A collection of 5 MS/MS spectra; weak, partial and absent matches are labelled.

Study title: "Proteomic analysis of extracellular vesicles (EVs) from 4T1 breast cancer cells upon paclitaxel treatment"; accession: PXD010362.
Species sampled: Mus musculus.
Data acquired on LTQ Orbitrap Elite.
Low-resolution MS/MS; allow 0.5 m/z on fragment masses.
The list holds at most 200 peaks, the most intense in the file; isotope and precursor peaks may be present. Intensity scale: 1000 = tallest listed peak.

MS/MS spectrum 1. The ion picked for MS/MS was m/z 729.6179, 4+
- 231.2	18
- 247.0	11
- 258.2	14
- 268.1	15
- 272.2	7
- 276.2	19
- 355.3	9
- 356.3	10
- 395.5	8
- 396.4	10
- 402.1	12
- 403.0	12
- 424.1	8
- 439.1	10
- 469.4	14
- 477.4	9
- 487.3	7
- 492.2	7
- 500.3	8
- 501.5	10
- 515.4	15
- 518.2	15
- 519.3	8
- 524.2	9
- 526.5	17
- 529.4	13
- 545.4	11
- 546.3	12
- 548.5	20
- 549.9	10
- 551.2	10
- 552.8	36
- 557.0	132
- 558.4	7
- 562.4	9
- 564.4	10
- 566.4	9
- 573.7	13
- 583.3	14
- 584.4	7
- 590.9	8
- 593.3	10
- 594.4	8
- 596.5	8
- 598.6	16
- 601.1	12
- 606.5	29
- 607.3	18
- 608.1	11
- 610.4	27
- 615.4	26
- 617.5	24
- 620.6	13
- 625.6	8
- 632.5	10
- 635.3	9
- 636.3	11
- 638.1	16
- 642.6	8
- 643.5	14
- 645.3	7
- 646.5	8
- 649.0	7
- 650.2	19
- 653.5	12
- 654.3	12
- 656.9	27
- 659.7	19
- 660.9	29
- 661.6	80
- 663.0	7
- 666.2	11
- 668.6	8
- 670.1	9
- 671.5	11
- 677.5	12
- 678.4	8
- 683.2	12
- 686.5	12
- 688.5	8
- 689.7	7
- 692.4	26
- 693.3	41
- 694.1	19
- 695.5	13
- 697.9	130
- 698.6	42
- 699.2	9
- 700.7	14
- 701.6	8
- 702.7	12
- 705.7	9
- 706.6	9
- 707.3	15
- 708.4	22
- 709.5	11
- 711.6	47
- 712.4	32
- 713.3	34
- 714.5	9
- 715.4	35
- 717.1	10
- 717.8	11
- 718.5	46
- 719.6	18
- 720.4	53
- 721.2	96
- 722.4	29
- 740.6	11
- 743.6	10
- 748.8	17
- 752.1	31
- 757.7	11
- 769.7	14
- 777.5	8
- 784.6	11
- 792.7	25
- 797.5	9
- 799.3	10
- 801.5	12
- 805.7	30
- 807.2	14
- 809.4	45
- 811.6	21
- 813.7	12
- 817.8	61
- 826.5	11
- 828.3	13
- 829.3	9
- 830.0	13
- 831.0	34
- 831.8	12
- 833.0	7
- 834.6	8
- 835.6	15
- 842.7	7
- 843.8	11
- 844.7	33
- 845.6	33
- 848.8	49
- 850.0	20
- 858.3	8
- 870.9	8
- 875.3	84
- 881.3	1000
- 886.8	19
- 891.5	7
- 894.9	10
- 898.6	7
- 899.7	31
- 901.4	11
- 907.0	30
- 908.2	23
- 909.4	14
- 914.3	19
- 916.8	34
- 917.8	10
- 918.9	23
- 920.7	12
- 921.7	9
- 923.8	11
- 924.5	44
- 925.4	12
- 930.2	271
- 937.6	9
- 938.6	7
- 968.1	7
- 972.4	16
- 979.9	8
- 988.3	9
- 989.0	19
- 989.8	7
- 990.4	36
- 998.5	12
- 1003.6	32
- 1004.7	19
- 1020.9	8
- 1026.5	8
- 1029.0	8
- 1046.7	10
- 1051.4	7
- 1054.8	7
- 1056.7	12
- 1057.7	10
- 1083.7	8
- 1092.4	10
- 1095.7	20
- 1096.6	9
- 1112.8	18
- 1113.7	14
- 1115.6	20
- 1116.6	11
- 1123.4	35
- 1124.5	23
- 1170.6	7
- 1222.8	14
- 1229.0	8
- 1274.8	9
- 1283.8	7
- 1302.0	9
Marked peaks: -
Sequence: no confident match
Neutral mass: 2914.442 Da

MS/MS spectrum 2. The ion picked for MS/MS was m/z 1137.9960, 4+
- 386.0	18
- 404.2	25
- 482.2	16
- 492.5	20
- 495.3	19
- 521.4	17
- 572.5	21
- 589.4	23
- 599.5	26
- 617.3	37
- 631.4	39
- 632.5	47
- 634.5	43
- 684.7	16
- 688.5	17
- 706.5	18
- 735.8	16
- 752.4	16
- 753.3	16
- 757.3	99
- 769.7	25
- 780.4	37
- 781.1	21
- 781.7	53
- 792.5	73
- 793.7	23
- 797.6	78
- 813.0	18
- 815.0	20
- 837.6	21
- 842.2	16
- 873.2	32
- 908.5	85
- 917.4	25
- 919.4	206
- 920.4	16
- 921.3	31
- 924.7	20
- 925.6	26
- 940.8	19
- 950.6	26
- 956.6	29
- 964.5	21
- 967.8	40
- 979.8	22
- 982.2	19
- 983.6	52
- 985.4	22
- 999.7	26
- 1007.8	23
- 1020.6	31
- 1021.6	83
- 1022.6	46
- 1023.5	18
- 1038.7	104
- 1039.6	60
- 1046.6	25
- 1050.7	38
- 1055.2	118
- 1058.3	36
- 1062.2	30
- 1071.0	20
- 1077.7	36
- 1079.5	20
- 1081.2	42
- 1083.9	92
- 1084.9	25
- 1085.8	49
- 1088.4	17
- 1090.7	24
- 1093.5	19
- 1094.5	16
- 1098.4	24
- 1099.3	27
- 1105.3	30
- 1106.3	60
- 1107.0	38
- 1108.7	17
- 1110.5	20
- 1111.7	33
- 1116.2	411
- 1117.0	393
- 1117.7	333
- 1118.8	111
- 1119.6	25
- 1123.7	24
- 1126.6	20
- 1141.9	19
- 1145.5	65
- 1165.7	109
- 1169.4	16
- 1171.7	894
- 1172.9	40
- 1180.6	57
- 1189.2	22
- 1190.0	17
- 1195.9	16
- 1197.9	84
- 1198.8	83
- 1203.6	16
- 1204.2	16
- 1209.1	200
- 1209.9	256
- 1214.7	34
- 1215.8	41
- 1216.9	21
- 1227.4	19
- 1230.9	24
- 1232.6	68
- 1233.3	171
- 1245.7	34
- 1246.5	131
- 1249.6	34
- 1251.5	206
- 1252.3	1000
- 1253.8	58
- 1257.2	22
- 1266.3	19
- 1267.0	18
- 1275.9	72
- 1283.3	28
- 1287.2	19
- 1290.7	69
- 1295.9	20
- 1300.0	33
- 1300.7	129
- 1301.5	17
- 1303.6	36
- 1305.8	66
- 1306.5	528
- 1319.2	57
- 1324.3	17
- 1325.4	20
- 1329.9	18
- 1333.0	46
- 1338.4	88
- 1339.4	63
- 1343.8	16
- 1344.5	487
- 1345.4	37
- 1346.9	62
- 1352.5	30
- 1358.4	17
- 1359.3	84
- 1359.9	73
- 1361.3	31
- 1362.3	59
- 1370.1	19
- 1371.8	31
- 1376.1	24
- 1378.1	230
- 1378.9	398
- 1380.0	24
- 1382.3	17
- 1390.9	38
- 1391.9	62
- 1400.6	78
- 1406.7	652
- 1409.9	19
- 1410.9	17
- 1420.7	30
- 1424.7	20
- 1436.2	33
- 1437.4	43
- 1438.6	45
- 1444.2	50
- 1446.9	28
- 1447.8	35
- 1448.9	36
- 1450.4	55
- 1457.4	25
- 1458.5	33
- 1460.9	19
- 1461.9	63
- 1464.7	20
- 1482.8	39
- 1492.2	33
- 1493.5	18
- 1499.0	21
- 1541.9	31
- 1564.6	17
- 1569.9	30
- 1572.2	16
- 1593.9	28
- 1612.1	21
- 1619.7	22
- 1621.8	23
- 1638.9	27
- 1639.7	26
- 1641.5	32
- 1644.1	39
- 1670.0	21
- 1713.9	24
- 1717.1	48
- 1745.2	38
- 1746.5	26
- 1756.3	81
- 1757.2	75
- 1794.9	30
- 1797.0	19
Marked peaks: -
Sequence: no confident match
Neutral mass: 4547.955 Da

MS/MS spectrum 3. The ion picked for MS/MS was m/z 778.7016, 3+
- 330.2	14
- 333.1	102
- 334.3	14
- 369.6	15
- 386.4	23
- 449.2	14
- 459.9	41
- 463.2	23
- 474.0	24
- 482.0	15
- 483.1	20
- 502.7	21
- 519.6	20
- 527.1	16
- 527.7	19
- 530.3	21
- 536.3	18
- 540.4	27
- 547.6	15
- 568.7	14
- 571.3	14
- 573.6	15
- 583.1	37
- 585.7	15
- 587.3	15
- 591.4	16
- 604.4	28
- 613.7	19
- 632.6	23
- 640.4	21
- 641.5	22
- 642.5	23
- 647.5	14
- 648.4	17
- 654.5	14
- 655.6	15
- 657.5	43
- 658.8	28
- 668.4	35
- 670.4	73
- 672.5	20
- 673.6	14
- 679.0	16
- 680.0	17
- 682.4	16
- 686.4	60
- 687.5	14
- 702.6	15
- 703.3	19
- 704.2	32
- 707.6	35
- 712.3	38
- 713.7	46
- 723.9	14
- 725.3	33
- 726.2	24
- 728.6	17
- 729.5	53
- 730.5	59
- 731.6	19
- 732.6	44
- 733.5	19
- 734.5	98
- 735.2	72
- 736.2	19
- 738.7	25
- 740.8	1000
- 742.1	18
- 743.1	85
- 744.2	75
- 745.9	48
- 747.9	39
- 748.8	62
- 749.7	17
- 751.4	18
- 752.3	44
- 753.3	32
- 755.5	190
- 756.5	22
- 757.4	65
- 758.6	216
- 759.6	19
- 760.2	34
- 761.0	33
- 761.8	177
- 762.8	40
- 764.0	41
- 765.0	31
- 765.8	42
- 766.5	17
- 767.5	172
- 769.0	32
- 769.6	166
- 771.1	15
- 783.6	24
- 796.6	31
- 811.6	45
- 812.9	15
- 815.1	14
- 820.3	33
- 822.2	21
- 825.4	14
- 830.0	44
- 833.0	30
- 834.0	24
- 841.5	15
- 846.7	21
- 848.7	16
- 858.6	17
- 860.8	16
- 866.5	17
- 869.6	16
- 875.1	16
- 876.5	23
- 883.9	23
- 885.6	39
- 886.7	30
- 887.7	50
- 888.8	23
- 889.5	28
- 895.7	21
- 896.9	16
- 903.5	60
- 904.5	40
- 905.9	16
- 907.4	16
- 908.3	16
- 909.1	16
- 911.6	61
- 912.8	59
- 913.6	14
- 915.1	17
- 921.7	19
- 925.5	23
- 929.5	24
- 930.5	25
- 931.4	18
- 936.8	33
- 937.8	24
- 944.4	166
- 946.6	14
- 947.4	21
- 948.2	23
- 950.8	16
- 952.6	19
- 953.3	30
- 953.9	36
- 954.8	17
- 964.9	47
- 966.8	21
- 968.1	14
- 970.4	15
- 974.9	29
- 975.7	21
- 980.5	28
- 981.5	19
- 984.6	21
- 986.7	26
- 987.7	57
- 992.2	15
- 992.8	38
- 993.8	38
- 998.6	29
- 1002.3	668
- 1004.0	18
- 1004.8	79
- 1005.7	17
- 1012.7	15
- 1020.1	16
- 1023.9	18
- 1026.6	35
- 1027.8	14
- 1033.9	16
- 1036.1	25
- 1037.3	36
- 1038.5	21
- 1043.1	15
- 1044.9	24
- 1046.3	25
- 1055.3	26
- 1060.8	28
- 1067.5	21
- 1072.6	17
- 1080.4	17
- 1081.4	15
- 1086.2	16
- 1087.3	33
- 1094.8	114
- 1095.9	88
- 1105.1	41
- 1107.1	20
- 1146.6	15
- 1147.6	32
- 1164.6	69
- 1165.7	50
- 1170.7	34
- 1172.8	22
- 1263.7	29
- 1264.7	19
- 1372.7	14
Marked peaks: 333.1: y2 | 670.4: b6 | 732.6: y6 | 733.5: y6 iso1 | 734.5: y19-H2O+++ | 740.8: y19+++ | 755.5: a7 | 767.5: y13-H2O++ | 783.6: b7 | 903.5: y8 | 904.5: y8 iso1 | 911.6: b8 | 1094.8: b19++ | 1164.6: y10 | 1165.7: y10 iso1 | 1170.7: b10 | 1263.7: y11 | 1264.7: y11 iso1
Sequence: DNRGNLLQC[Carbamidomethyl]VC[Carbamidomethyl]TGNGRGEWK (confidence 0.99)
Bond coverage: 10 of 19; Neutral mass: 2333.083 Da

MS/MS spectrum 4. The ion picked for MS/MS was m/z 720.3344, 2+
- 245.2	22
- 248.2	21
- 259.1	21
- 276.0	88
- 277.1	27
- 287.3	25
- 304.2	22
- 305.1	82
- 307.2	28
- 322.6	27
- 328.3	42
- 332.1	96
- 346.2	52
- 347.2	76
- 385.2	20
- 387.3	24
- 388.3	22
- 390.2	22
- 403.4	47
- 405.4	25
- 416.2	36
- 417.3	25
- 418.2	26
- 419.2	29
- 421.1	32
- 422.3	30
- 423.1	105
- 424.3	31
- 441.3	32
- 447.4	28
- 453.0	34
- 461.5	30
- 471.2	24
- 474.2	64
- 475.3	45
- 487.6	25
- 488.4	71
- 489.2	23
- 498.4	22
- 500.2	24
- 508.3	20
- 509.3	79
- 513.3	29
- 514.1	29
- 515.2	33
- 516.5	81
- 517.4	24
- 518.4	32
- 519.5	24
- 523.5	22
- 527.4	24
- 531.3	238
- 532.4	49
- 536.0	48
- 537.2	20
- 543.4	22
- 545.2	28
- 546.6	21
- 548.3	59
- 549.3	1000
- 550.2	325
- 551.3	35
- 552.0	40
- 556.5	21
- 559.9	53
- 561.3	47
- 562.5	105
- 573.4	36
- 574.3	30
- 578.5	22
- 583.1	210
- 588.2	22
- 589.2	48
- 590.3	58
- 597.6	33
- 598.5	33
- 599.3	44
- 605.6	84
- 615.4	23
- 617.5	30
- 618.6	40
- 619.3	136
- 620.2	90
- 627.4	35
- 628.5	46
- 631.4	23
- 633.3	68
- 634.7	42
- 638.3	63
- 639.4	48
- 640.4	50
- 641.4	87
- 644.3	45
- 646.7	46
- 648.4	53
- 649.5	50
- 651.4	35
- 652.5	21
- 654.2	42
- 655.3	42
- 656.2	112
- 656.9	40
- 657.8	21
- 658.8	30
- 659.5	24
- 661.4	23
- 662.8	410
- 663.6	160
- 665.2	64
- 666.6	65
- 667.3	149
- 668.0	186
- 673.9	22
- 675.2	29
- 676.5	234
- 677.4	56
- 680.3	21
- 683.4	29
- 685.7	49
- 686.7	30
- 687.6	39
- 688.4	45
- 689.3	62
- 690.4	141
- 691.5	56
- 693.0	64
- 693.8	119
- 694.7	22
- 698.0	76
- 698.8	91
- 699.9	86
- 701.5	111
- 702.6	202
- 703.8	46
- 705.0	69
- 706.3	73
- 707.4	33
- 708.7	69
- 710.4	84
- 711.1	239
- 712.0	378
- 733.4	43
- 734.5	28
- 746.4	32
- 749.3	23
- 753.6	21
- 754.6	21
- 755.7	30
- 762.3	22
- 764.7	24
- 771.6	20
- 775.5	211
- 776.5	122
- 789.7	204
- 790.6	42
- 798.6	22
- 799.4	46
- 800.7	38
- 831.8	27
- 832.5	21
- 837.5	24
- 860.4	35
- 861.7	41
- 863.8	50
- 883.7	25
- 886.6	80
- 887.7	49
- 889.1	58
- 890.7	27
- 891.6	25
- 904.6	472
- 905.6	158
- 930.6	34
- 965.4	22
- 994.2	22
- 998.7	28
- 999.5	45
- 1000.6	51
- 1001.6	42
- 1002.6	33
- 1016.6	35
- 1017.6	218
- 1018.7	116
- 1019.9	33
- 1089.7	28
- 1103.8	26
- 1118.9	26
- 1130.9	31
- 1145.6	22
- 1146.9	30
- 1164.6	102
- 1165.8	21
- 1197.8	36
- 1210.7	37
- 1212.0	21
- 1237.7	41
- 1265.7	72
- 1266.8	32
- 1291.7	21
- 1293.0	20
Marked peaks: 248.2: a2 | 347.2: y3 | 423.1: b3 | 424.3: b3 iso1 | 508.3: a4 | 562.5: y5 | 583.1: y10++ | 662.8: y11++ | 676.5: y6 | 677.4: y6 iso1 | 746.4: b6-H2O | 775.5: y7 | 776.5: y7 iso1 | 860.4: b7-H2O | 886.6: y8-H2O | 887.7: y8-H2O iso1 | 904.6: y8 | 905.6: y8 iso1 | 1017.6: y9 | 1018.7: y9 iso1 | 1164.6: y10 | 1165.8: y10 iso1 | 1265.7: b11 | 1266.8: b11 iso1
Sequence: DC[Carbamidomethyl]FIEVNSKGDR (confidence 0.99)
Bond coverage: 9 of 11; Neutral mass: 1438.654 Da

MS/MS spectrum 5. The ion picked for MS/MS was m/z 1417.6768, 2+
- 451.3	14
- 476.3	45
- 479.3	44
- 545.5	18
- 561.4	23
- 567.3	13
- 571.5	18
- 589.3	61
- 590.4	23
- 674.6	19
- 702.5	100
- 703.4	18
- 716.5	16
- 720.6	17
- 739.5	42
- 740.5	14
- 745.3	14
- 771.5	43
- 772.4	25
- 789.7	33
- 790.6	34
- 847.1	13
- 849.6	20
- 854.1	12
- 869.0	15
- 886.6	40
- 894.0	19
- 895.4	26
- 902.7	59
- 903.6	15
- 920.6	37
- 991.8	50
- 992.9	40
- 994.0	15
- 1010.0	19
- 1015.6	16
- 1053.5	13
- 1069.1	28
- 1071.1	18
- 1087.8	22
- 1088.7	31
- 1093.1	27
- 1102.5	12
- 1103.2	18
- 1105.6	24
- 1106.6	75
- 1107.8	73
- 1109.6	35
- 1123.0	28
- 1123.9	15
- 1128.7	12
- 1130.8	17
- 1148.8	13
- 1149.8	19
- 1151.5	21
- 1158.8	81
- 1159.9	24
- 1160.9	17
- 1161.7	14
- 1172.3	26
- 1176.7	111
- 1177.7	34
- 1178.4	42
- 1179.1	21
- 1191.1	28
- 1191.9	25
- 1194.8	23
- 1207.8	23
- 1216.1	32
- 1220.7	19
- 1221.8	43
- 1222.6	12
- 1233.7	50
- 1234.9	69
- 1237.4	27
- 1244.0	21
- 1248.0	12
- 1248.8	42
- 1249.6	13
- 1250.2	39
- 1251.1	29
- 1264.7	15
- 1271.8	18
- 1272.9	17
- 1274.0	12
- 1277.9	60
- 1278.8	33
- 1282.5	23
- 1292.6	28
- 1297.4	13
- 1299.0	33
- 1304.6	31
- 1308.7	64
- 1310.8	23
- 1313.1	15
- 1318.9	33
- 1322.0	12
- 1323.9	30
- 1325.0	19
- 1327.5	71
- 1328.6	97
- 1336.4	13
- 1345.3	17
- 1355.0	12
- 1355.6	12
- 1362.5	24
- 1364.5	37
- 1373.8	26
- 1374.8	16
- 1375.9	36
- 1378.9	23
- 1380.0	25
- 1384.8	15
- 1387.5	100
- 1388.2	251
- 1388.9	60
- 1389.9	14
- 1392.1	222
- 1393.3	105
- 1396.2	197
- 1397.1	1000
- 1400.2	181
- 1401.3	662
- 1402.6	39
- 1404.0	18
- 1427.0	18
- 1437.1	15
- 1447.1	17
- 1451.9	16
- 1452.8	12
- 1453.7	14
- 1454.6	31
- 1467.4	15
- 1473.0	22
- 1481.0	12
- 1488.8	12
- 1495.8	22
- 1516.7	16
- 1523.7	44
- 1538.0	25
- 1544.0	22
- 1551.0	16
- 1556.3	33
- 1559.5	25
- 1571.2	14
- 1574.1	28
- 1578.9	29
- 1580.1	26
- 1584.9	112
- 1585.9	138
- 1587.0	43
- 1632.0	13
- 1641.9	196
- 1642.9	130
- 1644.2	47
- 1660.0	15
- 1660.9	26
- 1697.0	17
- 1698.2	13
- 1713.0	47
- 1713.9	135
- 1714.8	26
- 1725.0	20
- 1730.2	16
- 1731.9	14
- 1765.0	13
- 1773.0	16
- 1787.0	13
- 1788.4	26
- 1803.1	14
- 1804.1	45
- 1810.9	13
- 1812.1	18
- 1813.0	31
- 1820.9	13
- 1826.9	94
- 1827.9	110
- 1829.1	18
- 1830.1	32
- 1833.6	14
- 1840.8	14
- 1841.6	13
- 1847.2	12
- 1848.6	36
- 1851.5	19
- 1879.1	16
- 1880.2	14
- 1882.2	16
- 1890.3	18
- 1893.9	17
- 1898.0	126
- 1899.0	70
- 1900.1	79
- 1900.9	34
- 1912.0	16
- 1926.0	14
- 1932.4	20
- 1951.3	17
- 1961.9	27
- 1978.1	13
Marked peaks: -
Sequence: unknown
Neutral mass: 2833.339 Da